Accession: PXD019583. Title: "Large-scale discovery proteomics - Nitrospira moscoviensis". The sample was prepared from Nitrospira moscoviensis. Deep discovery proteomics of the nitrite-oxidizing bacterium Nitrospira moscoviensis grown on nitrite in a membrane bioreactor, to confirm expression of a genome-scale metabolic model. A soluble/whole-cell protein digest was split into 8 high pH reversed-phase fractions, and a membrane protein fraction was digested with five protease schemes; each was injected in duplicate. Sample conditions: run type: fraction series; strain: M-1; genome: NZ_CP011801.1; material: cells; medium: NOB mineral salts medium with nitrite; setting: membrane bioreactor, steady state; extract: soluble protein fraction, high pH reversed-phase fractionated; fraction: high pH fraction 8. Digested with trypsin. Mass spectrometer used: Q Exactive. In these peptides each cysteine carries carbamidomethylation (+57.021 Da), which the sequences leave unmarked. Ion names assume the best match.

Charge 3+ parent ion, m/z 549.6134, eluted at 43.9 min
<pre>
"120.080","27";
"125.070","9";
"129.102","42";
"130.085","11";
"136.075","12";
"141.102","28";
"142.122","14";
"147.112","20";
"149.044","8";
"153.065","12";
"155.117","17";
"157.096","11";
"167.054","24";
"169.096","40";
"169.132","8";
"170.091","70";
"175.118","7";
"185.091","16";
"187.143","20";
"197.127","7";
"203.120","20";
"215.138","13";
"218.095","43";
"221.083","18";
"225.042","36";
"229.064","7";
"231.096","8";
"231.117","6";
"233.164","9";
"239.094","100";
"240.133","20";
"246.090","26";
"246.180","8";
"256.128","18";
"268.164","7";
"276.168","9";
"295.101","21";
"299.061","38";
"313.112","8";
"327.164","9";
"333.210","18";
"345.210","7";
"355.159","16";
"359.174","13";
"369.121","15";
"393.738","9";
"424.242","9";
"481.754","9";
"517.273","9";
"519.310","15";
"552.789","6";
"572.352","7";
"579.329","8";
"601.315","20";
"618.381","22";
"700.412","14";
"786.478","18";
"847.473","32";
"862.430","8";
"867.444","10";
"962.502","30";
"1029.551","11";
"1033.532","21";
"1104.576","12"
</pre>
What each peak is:
147.112: y1 +K
345.210: y3 +PT
572.352: y5 +AR
700.412: y6 +Q
847.473: y7 +F
424.242: y7²⁺
962.502: y8 +N(+0.98)
481.754: y8²⁺
1033.532: y9 +A
517.273: y9²⁺
1104.576: y10 +A
552.789: y10²⁺
601.315: y11²⁺ +P
246.090: b2 +NM
359.174: b3 +L
129.102: y1-H2O
130.085: y1-NH3
229.064: b2-NH3
218.095: a2
240.133: PAA internal
256.128: SPA internal
327.164: SPAA internal
355.159: PAAN(+0.98) internal
120.080: imm(F)
Peptide call: NMLSPAAN(+0.98)FQARPTK, 99%
Mods: deamidation on N8
Theoretical neutral mass: 1645.8246 Da
Precursor error: -3.8 ppm
Matched intensity: 37%
Backbone bonds with an ion: 11 of 14
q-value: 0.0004
Taxon: Nitrospira moscoviensis